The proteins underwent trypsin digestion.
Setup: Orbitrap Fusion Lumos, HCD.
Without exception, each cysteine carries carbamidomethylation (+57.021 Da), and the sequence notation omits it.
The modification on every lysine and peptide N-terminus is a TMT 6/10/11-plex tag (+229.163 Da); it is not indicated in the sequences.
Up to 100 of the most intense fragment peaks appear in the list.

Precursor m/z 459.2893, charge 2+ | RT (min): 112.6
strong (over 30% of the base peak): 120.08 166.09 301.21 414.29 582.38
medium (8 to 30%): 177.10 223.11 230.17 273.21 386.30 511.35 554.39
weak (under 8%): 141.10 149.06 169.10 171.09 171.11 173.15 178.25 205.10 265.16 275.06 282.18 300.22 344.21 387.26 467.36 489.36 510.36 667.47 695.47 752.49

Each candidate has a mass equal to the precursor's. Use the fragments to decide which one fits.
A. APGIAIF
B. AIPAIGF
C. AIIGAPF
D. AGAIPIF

B fits best. b and y ions with a match: 3 for A, 8 for B, 4 for C and 3 for D.

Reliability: highly likely, 90%
Next best: ALPALGF (less likely, 5%)
Fragment annotation, taking the likeliest candidate:
m/z 166.09: y1
m/z 223.11: y2
m/z 301.21: b1
m/z 414.29: b2
m/z 511.35: b3
m/z 582.38: b4
m/z 695.47: b5
m/z 752.49: b6
m/z 205.10: y2-H2O
m/z 273.21: a1
m/z 386.30: a2
m/z 554.39: a4
m/z 667.47: a5
m/z 141.10: int PA-CO
m/z 169.10: int PA
m/z 171.11: int IG
m/z 282.18: int IPA
m/z 120.08: imm F
m/z 230.17: whole tag